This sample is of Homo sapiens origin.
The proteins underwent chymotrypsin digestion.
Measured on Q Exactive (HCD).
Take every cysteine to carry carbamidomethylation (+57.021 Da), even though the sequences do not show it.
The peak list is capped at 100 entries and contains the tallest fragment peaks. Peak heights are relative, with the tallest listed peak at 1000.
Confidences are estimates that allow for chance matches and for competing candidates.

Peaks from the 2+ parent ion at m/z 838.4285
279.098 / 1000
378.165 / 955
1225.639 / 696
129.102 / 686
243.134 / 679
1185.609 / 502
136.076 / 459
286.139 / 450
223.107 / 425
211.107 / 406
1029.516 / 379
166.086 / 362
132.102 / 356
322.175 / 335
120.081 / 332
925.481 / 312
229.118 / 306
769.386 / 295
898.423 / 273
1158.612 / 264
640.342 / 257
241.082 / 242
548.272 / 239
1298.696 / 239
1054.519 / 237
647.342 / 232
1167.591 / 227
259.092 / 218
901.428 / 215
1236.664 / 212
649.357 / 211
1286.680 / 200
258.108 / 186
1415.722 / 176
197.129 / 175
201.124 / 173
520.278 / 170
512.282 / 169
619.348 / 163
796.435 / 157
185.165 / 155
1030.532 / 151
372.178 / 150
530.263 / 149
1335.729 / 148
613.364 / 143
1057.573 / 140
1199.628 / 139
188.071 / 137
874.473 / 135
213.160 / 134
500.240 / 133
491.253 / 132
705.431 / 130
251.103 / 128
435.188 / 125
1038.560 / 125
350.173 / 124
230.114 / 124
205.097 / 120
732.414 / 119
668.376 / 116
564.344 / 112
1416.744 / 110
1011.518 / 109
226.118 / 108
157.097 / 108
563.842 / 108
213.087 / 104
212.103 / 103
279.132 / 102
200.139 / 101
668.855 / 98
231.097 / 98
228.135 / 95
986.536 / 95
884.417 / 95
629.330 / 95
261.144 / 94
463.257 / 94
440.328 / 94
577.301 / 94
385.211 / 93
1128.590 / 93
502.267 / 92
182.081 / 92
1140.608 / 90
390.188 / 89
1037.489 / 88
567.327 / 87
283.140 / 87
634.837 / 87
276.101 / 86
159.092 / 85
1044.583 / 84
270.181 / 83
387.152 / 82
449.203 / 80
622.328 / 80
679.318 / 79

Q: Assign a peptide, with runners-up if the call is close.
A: YDVLGVKPNATQEEL, very high

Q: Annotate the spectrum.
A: 132.102 y1, 261.144 y2, 390.188 y3, 901.428 y8, 1029.516 y9, 1128.590 y10, 1185.609 y11, 1298.696 y12, 279.098 b2, 378.165 b3, 491.253 b4, 548.272 b5, 647.342 b6, 986.536 b9, 1057.573 b10, 1158.612 b11, 1286.680 b12, 1415.722 b13, 243.134 y2-H2O, 372.178 y3-H2O, 500.240 y4-H2O, 1011.518 y9-H2O, 1167.591 y11-H2O, 530.263 b5-H2O, 629.330 b6-H2O, 520.278 b10-H2O^2, 1140.608 b11-H2O, 634.837 b12-H2O^2, 251.103 a2, 350.173 a3, 463.257 a4, 619.348 a6, 129.102 int. GV-CO, 157.097 int. GV, 185.165 int. VL-CO, 212.103 int. PN, 213.160 int. VL, 230.114 int. TQ, 231.097 int. EE-CO, 241.082 int. EE-H2O, 258.108 int. QE, 259.092 int. EE, 270.181 int. VLG, 283.140 int. PNA, 385.211 int. DVLG, 387.152 int. QEE, 136.076 imm Y

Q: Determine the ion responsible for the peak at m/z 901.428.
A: The annotation at m/z 901.428 is y8, which stands for the last 8 residues (PNATQEEL), charge 1+.

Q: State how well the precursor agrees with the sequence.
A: That is an error of -2.4 ppm, since the calculated m/z is 838.4305.